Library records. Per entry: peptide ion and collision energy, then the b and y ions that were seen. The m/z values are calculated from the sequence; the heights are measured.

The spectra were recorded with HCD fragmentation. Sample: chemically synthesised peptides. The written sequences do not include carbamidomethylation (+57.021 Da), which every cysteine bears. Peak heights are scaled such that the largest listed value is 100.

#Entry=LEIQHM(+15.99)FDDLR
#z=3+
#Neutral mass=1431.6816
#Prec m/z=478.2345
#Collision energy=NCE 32
m/z;intensity;label
175.119;9;y1+
243.134;28;b2+
288.203;100;y2+
403.230;10;y3+
475.213;31;y7++
518.257;8;y4+
539.243;4;y8++
595.785;18;y9++
660.306;15;y10++
665.325;19;y5+
812.361;14;y6+
949.420;16;y7+
1077.478;1;y8+
//

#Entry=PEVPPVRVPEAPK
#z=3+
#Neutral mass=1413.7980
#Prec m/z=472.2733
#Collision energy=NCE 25
m/z;intensity;label
147.113;2;y1+
227.103;41;b2+
244.166;10;y2+
315.203;7;y3+
326.171;21;b3+
388.227;2;b7++
496.798;5;y9++
541.298;2;y5+
545.324;100;y10++
550.809;5;b10++
586.327;10;b11++
594.859;54;y11++
659.380;32;y12++
775.446;4;b7+
992.589;3;y9+
1089.641;1;y10+
//

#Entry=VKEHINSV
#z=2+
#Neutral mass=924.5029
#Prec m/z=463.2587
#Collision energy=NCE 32
m/z;intensity;label
118.086;42;y1+
205.118;100;y2+
228.171;16;b2+
247.640;3;b4++
304.182;3;b5++
319.161;16;y3+
357.213;12;b3+
361.203;51;b6++
404.719;51;b7++
413.725;50;y7++
432.245;16;y4+
494.272;52;b4+
569.304;20;y5+
607.356;40;b5+
698.347;30;y6+
721.399;33;b6+
808.431;28;b7+
826.442;72;y7+
//

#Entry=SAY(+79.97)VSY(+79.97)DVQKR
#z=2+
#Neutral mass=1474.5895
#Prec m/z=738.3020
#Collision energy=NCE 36
m/z;intensity;label
159.076;26;b2+
175.119;42;y1+
303.214;14;y2+
402.106;100;b3+
431.272;21;y3+
488.218;20;y7++
501.174;10;b4+
530.341;33;y4+
537.753;9;y8++
645.368;21;y5+
659.267;7;y9++
888.398;15;y6+
975.430;84;y7+
1074.498;43;y8+
1317.528;3;y9+
//

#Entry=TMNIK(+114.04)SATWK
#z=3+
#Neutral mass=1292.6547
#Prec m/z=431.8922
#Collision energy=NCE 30
m/z;intensity;label
147.113;28;y1+
233.095;34;b2+
333.192;32;y2+
347.138;38;b3+
351.684;2;b5++
417.727;13;y6++
434.240;28;y3+
460.222;12;b4+
474.269;23;y7++
505.277;26;y4+
531.291;5;y8++
592.309;100;y5+
596.811;2;y9++
834.447;28;y6+
947.531;8;y7+
//

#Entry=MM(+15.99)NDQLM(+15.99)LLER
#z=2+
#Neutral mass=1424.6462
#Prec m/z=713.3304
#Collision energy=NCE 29
m/z;intensity;label
175.119;55;y1+
279.083;61;b2+
304.162;39;y2+
393.126;8;b3+
417.246;29;y3+
508.153;24;b4+
530.330;29;y4+
636.212;5;b5+
647.810;18;y10++
677.365;47;y5+
790.449;42;y6+
918.508;34;y7+
1033.535;34;y8+
1147.578;100;y9+
//

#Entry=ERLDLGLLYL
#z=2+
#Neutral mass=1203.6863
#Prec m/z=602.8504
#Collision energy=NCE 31
m/z;intensity;label
132.102;7;y1+
295.165;36;y2+
399.235;4;b3+
514.262;5;b4+
627.346;3;b5+
684.367;15;b6+
797.452;70;b7+
910.536;100;b8+
1073.599;12;b9+
//

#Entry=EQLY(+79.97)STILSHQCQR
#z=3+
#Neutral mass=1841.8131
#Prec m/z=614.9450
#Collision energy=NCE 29
m/z;intensity;label
175.119;4;y1+
258.108;9;b2+
364.666;10;y5++
408.182;13;y6++
463.208;8;y3+
464.725;34;y7++
521.267;17;y8++
571.790;17;y9++
591.267;19;y4+
615.306;100;y10++
728.326;21;y5+
736.821;96;y11++
793.363;80;y12++
815.358;33;y6+
928.442;23;y7+
1041.526;3;y8+
1229.606;2;y10+
//

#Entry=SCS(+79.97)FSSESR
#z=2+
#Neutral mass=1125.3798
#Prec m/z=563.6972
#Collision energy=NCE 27
m/z;intensity;label
175.119;7;y1+
248.070;85;b2+
262.151;26;y2+
415.068;13;b3+
478.226;38;y4+
520.181;23;y8++
565.258;100;y5+
649.169;2;b5+
712.326;56;y6+
879.324;84;y7+
//

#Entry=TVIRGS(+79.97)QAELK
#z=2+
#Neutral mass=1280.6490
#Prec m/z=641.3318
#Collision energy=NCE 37
m/z;intensity;label
147.113;100;y1+
201.123;28;b2+
260.197;87;y2+
389.239;10;y3+
460.277;8;y4+
470.309;18;b4+
527.330;5;b5+
588.335;4;y5+
822.387;6;b7+
893.424;18;b8+
1022.467;34;b9+
//

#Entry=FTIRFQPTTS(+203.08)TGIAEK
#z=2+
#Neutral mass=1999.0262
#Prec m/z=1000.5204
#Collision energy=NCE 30
m/z;intensity;label
147.113;48;y1+
276.155;43;y2+
347.193;98;y3+
460.277;13;y4+
517.298;31;y5+
518.309;20;b4+
546.795;4;b9++
618.346;17;y6+
665.377;12;b5+
793.436;100;b6+
890.488;91;b7+
991.536;25;b8+
1092.584;29;b9+
1207.605;5;y10+
//

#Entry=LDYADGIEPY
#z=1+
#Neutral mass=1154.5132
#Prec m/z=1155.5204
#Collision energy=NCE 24
m/z;intensity;label
182.081;10;y1+
279.134;30;y2+
392.182;5;b3+
408.177;16;y3+
463.219;7;b4+
578.246;16;b5+
635.267;30;b6+
693.309;6;y6+
748.351;59;b7+
877.394;100;b8+
927.409;3;y8+
974.447;10;b9+
//